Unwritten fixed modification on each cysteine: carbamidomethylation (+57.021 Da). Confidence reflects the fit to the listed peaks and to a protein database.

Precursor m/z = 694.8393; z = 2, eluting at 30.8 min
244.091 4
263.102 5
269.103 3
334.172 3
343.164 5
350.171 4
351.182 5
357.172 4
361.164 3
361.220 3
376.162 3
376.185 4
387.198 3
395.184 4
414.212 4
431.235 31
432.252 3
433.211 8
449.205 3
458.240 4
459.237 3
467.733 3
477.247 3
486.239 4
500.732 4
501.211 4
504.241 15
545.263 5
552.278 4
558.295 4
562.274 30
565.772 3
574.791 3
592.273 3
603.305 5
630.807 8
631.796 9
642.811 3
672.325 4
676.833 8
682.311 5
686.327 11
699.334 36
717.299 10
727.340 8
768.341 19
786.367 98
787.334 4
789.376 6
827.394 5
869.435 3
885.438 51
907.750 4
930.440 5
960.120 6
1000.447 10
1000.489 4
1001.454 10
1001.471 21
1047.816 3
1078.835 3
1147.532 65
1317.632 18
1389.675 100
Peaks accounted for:
internal FD	263.102
internal HM	269.103
y6²⁺	350.171
internal LFD	376.185
b8²⁺	414.212
y4	431.235
internal FDVS	449.205
b5-H2O	486.239
y9²⁺	500.732
b5	504.241
y5	562.274
b6	603.305
y11²⁺	630.807
b7-H2O	672.325
y6-NH3	682.311
precursor-NH3²⁺	686.327
y6	699.334
y7	786.367
b8	827.394
y8	885.438
y9	1000.447
y9 iso1	1001.454
y10	1147.532
y12	1317.632
Top hit: AGLFDVSHMGQAR [0.99]
Molecular formula: C59H93N19O18S
Calculated mass: 1387.6667 Da
Precursor mass error: -1.9 ppm
Explained intensity: 59%
Cleavages seen: 9 of 12
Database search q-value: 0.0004
Source protein: aminomethyltransferase (gcvT, A0A0H3CD57)
Location: 54-66
Species: Caulobacter vibrioides
Cleavage: one end was not made by the enzyme

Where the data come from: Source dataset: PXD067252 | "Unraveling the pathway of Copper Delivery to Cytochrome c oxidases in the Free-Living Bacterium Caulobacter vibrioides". Species of origin: Caulobacter vibrioides NA1000. Conditions of this sample: strain: NA1000; material: whole cells. Digestion of the proteins employed trypsin. The peptides were measured on timsTOF Pro.